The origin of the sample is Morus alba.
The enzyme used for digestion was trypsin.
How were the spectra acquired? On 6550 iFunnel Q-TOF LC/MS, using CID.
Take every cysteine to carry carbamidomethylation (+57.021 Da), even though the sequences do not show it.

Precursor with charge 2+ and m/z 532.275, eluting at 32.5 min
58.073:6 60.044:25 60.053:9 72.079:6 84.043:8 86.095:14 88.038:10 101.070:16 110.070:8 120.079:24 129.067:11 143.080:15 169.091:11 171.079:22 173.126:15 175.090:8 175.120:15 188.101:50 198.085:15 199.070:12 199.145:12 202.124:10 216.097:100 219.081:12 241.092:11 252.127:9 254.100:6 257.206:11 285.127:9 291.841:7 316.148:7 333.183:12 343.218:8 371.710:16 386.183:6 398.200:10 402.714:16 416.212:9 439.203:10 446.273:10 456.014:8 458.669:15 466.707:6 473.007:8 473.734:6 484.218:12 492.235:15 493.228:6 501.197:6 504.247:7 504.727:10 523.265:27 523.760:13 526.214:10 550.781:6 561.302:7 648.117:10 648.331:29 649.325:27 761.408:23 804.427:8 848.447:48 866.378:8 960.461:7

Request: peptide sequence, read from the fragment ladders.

The 2+ precursor ion, m/z 532.275, has neutral mass 1062.535 Da.

Stepping through the y ions from the C-terminus, beginning from water plus a proton (19.018):
y1 175.120: +156.102 = R
y3 333.183: +158.063 = possibly A + S, or G + T
y4 446.273: +113.090 = L/I
y5 561.302: +115.029 = D
y6 648.331: +87.029 = S
y7 761.408: +113.077 = L/I
y8 848.447: +87.039 = S
Going from the last y ion to the whole peptide (MH+): 215.10 = possibly N + T, or Q + S

For the b series, read from the N-terminus and start from a proton (1.007):
b2 216.097: +215.090 = possibly N + T, or Q + S
b4 416.212: +200.115 = possibly L/I + S, or T + V

The steps fix [215.090 Da]SLSDL[158.063 Da]R, where a mass stands for residues that they leave open. I and L are not distinguished.

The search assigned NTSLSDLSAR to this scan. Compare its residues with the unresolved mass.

215.090 = NT (calculated 215.091)
158.063 = SA (calculated 158.069)
The peptide's calculated mass is 1062.531 Da.

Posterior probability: 99%
Assigned peaks: 216.10 [b2], 188.10 [a2], 848.45 [y8], 648.33 [y6], 523.27 [p-H2O^2], 60.04 [imm(S)], 761.41 [y7], 175.12 [y1], 198.09 [b2-H2O], 86.10 [imm(L/I)], 523.76 [p-NH3^2], 333.18 [y3], 199.07 [b2-NH3], 398.20 [b4-H2O], 88.04 [imm(D)], 446.27 [y4], 416.21 [b4], 561.30 [y5], 316.15 [internal-LSD]